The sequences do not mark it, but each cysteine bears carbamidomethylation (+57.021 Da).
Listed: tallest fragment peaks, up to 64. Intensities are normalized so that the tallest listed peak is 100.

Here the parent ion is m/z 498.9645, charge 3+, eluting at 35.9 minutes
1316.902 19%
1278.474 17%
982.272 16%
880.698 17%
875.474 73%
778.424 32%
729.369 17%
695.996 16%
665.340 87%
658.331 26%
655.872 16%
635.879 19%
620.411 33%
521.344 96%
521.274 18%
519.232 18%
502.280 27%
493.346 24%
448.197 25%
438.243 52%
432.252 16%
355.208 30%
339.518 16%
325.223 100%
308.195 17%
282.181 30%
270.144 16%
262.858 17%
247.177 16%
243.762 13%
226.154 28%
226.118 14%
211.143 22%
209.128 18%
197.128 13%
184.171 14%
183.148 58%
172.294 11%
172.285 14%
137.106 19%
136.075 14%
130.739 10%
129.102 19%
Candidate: (+26.02)-AKVPVVPIYFHAK
Assignment confidence: high
Mods: an acetaldehyde adduct on the N-terminus
Share of listed intensity explained: 72%
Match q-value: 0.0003
From protein: Phospholipid/glycerol acyltransferase (Fjoh_0833, A5FLQ1)
Measured neutral mass: 1493.872 Da
Order taken from the database: A1-K2, P4-V5, H11-K13
Peak annotations:
y(1)-H2O	129.102
immonium Y	136.075
PI-CO internal	183.148
VP internal	197.128
b(2)-NH3	209.128
PI internal	211.143
b(2)	226.154
b(3)-NH3	308.195
b(3)	325.223
y(3)	355.208
y(7)++	438.243
YFH internal	448.197
a(5)	493.346
y(4)	502.280
YFHA internal	519.232
PIYF internal	521.274
b(5)	521.344
b(6)	620.411
PIYFH internal	658.331
y(5)	665.340
PIYFHA internal	729.369
y(6)	778.424
y(7)	875.474

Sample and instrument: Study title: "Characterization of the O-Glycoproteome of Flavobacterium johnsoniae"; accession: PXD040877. Organism(s): Flavobacterium johnsoniae UW101. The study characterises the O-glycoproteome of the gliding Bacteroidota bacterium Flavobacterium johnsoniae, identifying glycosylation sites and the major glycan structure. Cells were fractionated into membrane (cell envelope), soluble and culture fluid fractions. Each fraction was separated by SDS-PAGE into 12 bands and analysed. Experimental condition: strain: UW101; extract: SDS-PAGE gel bands, trypsin digest. Cleaved with trypsin. The mass spectrometer was Orbitrap Fusion Lumos.